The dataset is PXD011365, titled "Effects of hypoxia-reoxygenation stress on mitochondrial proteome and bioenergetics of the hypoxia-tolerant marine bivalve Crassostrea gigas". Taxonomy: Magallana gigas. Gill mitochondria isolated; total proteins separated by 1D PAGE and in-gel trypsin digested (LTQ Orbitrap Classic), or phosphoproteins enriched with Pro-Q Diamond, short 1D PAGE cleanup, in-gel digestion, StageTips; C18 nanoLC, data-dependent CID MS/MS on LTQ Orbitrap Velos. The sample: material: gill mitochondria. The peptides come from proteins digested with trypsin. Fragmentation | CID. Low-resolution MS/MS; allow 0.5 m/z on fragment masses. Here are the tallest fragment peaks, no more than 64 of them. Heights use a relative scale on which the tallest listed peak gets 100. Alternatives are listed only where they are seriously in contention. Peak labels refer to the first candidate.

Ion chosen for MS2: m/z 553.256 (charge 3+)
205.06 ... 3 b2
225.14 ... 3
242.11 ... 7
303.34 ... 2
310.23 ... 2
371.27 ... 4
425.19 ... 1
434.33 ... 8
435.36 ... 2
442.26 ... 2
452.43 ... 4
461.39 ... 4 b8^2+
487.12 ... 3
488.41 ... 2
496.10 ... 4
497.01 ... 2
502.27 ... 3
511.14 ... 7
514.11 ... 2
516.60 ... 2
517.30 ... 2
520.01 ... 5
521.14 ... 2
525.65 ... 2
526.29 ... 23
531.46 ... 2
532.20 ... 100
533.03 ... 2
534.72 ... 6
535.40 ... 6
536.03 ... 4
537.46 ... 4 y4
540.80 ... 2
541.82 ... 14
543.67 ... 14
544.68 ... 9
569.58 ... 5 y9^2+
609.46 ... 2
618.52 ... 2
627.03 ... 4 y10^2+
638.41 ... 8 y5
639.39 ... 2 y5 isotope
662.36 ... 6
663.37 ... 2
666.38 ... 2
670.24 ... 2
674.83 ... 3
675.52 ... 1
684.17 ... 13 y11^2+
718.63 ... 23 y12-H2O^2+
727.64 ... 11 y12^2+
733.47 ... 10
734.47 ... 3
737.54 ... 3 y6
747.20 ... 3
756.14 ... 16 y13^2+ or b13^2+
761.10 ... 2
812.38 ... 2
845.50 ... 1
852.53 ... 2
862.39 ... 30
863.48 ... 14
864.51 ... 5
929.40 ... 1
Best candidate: M(ox)GSNDREDVTNLYK
Est. probability: 99%
Modifications: oxidation on M1 | Molecular formula: C67H108N20O27S | Intensity explained: 22% | Bonds covered: 7 of 13